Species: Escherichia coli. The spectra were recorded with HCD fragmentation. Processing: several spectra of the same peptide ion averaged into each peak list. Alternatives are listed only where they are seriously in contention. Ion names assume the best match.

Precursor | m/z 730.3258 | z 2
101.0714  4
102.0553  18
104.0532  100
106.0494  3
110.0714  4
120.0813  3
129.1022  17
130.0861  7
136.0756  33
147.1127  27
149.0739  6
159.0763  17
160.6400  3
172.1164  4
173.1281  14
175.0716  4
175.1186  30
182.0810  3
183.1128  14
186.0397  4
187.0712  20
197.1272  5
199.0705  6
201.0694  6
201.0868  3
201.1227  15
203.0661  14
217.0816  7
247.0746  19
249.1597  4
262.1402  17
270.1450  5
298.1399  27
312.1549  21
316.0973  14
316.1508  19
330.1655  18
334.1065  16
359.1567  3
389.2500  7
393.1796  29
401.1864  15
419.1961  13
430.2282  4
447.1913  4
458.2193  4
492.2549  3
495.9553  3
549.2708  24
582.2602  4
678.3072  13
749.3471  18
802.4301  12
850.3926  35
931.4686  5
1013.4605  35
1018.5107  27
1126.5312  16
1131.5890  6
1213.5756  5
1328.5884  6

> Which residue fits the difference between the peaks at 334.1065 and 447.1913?
Taking the difference yields 113.0848, in agreement with leucine or isoleucine (L/I), residue mass 113.0841.

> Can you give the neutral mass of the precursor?
That works out to 1458.637 Da: (m/z − 1.00728) × 2.

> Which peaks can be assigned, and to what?
147.11: y1 +K
262.14: y2 +D
393.18: y3 +M
492.25: y4 +V
549.27: y5 +G
678.31: y6 +E
749.35: y7 +A
850.39: y8 +T
1013.46: y9 +Y
1126.53: y10 +L
1213.58: y11 +S
1328.59: y12 +N[Deamidated]
247.07: b2 +MN[Deamidated]
334.11: b3 +S
447.19: b4 +L
129.10: y1-H2O
130.09: y1-NH3
316.10: b3-H2O
419.20: a4
159.08: int(EG-CO)
173.13: int(SL-CO)
175.07: int(N[Deamidated]S-CO)
183.11: int(SL-H2O)
187.07: int(EG)
201.09: int(AE)
201.12: int(SL)
203.07: int(N[Deamidated]S)
298.14: int(N[Deamidated]SL-H2O)
316.15: int(N[Deamidated]SL)
359.16: int(TAEG)
102.06: imm. E
104.05: imm. M
136.08: imm. Y

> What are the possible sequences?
{"MN[Deamidated]SLYTAEGVMDK": "almost certain"}

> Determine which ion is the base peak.
m/z 104.0532 is identified as imm. M, representing the immonium ion of methionine.

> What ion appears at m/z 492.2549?
The ion observed at m/z 492.2549 is y4. It represents the last 4 residues (VMDK), charge 1+.

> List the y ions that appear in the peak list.
y1, y2, y3, y4, y5, y6, y7, y8, y9, y10, y11 and y12.

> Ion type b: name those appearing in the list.
b2, b3 and b4.